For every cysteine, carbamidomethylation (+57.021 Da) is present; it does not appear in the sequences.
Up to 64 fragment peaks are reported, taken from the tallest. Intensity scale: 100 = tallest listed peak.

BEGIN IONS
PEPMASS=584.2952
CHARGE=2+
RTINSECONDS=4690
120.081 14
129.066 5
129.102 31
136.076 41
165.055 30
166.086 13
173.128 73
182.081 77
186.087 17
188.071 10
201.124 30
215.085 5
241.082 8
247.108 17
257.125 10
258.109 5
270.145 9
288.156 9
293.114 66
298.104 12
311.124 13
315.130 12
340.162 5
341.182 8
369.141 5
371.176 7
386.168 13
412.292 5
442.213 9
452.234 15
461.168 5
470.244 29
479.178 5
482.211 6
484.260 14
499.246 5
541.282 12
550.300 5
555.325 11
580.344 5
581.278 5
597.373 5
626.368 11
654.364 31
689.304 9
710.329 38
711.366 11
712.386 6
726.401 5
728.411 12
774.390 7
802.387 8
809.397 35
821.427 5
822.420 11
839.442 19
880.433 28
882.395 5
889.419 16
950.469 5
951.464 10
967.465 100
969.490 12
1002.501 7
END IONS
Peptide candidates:
1) SLSAVCRDLF | 0.99
Precursor error: +0.4 ppm | Share of listed intensity explained: 36% | Species: Homo sapiens
Identified fragments: y1 (166.086), y4 (550.300), y5 (710.329), y6 (809.397), y7 (880.433), y8 (967.465), b2 (201.124), b3 (288.156), b7 (774.390), b8 (889.419), b9 (1002.501), b3-18 (270.145), b4-18 (341.182), a2 (173.128), immonium F (120.081)

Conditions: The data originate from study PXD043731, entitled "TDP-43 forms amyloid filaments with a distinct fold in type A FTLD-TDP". The sample analysed here came from Homo sapiens. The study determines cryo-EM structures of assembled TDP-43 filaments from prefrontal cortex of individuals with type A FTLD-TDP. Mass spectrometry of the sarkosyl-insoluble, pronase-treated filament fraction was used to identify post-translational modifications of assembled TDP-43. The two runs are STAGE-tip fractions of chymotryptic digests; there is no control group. The sample was digested using chymotrypsin. Instrument and fragmentation method: Orbitrap Eclipse, HCD.